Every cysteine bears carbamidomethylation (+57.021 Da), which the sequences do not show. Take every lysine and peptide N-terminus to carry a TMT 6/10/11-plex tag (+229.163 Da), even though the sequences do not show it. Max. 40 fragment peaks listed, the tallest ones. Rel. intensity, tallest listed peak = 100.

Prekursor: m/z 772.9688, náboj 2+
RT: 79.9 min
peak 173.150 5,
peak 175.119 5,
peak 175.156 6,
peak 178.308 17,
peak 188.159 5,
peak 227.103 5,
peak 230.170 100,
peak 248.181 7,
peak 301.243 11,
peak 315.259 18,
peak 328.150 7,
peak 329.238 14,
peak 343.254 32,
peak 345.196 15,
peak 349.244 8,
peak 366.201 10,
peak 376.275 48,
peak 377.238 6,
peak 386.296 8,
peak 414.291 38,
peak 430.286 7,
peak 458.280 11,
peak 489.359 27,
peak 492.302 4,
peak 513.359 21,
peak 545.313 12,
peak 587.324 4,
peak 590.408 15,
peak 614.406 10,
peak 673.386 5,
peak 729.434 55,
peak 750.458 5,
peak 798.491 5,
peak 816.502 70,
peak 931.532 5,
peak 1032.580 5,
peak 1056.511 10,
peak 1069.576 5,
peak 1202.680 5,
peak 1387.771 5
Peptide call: LAVTDPETIK
Estimated confidence: almost certain
Modified residues: only the fixed ones | Share of listed intensity explained: 73% | Precursor neutral mass: 1543.923 Da | Stretches of unproven order: P6-E7
Matched peaks: 227.103 [internal PE], 230.170 [intact tag], 315.259 [a1], 328.150 [internal PET], 343.254 [b1], 376.275 [y1], 386.296 [a2], 414.291 [b2], 489.359 [y2], 513.359 [b3], 590.408 [y3], 614.406 [b4], 729.434 [b5], 798.491 [y5-18], 816.502 [y5], 931.532 [y6], 1032.580 [y7], 1202.680 [y9]

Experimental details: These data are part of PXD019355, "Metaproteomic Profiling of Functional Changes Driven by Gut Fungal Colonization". Source species: Mus musculus. Protein cleavage by trypsin. These are HCD spectra acquired on Orbitrap Fusion Lumos.